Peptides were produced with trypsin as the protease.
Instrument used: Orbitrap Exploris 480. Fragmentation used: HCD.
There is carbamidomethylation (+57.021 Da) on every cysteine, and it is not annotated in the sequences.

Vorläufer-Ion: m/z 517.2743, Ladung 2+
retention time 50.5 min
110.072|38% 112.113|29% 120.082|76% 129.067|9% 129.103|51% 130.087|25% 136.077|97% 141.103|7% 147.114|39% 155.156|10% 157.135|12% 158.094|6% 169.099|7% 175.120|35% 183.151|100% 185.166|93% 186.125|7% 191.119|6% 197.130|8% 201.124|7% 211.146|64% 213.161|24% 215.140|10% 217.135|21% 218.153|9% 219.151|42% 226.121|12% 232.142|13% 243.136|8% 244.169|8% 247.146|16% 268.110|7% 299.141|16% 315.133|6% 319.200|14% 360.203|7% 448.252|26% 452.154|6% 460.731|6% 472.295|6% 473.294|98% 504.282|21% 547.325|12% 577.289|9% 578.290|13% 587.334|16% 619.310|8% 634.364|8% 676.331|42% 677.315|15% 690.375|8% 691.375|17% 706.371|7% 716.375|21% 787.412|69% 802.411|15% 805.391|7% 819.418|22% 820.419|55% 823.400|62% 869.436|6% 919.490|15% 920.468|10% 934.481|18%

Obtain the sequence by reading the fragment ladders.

With m/z 517.2743 and charge 2+, the precursor has a neutral mass of 1032.534 Da.

y-ion ladder, read starting at the C-terminus, from H2O plus a proton (19.018):
y1 175.120: +156.102 = R
y2 232.142: +57.022 = G
y3 360.203: +128.061 = Q
y5 587.334: +227.131 = a gap consistent with A + R, or L/I + N, or Q + V
y6 716.375: +129.041 = E
y7 787.412: +71.037 = A
y8 934.481: +147.069 = F
The gap from the last y ion to the whole peptide (MH+) is 99.06, which corresponds to V

b series read N-terminus first; origin at a proton (1.007):
b2 247.146: +246.139 = a gap consistent with F + V
b? 802.411: +555.265 = a gap, not read here
Last b -> MH+ - H2O (whole peptide): 213.12 = a gap consistent with G + R, or N + V

What the steps support is VFAE{227.131}QGR; they leave the rest open.

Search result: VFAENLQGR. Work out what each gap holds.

NL accounts for the 227.131 gap (calc. 227.127).
Its calculated mass is 1032.535 Da, and the precursor gives 1032.534.

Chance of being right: 90%
Peak annotations:
  120.082 imm. F
  158.094 y1-NH3
  175.120 y1
  219.151 a2
  232.142 y2
  247.146 b2
  315.133 internal-AEN
  360.203 y3
  587.334 y5
  716.375 y6
  787.412 y7
  802.411 b7
  934.481 y8
Likely interfering peptide: LVEIEETAK/2 at m/z 516.29, with y1 147.114, b2 213.161, y2 218.153, y3 319.200, y5 577.289, y6 690.375, y7 819.418